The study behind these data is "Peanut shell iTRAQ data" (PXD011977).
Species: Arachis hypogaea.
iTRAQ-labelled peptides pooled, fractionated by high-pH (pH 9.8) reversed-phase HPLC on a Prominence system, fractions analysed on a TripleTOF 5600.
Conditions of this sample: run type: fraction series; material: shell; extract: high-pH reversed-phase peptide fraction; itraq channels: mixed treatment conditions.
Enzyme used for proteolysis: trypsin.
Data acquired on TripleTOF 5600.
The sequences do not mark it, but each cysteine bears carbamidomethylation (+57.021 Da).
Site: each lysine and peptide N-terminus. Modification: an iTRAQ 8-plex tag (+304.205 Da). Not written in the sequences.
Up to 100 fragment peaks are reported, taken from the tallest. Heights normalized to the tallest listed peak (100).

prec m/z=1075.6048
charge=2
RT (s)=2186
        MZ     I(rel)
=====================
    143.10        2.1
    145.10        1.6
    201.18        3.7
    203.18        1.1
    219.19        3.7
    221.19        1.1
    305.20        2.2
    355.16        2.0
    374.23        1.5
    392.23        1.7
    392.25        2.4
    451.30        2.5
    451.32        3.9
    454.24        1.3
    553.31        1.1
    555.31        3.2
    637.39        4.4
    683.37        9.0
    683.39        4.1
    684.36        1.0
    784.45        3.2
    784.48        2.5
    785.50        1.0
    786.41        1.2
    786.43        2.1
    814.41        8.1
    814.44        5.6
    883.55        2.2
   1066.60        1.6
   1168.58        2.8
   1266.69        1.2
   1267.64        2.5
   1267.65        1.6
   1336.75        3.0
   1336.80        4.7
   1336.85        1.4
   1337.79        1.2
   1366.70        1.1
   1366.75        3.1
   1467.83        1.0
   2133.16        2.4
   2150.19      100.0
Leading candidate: SYQMPEQVVFWK
How sure: very strong, 99%
Mods: only the fixed ones
Formula: C87[13C]14H152N22[15N]2O25S
Calculated mass: 2149.1492 Da
Error: +21.3 ppm
Share of listed intensity explained: 23%
Backbone bonds with an ion: 9 of 11
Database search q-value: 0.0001
Precursor neutral mass: 2149.195 Da
Residues the ladder does not order: P5-Q7
Fragment ions: 683.37 -> b3, 814.41 -> b4, 637.39 -> y2, 451.32 -> y1, 784.45 -> y3, 555.31 -> b2, 1336.75 -> y8, 1168.58 -> b7, 1267.64 -> b8, 392.25 -> b1, 883.55 -> y4, 355.16 -> int(PEQ), 1366.70 -> b9